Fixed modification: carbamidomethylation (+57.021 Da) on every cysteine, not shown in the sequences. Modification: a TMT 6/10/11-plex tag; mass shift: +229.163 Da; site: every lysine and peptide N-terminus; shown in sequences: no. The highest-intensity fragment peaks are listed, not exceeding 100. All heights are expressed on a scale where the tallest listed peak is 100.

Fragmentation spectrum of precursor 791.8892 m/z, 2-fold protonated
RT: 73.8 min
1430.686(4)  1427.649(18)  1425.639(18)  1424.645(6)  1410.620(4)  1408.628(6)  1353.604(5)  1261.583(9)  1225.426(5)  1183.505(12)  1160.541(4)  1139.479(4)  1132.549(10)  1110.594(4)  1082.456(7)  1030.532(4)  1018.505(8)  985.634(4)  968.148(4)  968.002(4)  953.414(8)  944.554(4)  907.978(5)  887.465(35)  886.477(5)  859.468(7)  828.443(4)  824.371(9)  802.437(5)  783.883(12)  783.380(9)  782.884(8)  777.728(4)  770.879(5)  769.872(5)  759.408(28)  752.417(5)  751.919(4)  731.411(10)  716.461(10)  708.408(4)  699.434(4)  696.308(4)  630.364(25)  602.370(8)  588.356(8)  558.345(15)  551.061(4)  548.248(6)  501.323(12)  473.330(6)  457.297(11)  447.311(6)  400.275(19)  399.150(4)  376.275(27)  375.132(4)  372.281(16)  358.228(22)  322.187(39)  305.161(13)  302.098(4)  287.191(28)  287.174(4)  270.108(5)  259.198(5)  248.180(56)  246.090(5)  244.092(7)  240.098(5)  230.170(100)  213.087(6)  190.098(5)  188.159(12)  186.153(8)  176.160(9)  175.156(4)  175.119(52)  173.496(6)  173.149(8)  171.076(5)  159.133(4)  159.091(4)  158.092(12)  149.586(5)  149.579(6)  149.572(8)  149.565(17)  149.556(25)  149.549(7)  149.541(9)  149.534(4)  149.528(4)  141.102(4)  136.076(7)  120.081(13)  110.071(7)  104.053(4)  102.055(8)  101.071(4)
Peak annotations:
| m/z | ion |
|---|---|
| 175.119 | y1 |
| 322.187 | y2 |
| 696.308 | y5 |
| 824.371 | y6 |
| 953.414 | y7 |
| 1082.456 | y8 |
| 1183.505 | y9 |
| 287.191 | b1 |
| 400.275 | b2 |
| 501.323 | b3 |
| 630.364 | b4 |
| 759.408 | b5 |
| 887.465 | b6 |
| 1018.505 | b7 |
| 1132.549 | b8 |
| 1261.583 | b9 |
| 158.092 | y1-NH3 |
| 305.161 | y2-NH3 |
| 548.248 | y4-NH3 |
| 259.198 | a1 |
| 372.281 | a2 |
| 473.330 | a3 |
| 602.370 | a4 |
| 731.411 | a5 |
| 859.468 | a6 |
| 782.884 | precursor-H2O²⁺ |
| 783.380 | precursor-NH3²⁺ |
| 375.132 | int. MNE |
| 101.071 | imm Q |
| 102.055 | imm E |
| 104.053 | imm M |
| 120.081 | imm F |
| 230.170 | tag ion |
| 783.883 | precursor-NH3²⁺ iso1 |
What it could be:
1. GITQ(+0.98)EQMNEFR [0.99]
Chemical formula: C64[13C]4H108N17[15N]O23S | Calculated monoisotopic mass: 1581.7660 Da | Error: -1.4 ppm | Share of listed intensity explained: 52% | Cleavages seen: 10 of 10 | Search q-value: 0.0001 | Protein: Actinin alpha 2 (ACTN2, A0A8D1QD64) | Species: Sus scrofa | Neutral mass: 1581.764 Da

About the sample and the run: Source organism: Sus scrofa domesticus. The study asks how low cumulative doses of doxorubicin affect the myocardium of pigs with pre-existing left ventricular pressure overload from aortic banding. Sixteen pigs were split into control, doxorubicin, banding and banding plus doxorubicin groups, and the heart tissue was analysed by TMT10plex quantitative proteomics, with groups mixed within each multiplex run. Recorded for this sample: strain: Large White; material: myocardial tissue. For digestion, trypsin was used. Acquired on Orbitrap Fusion with HCD.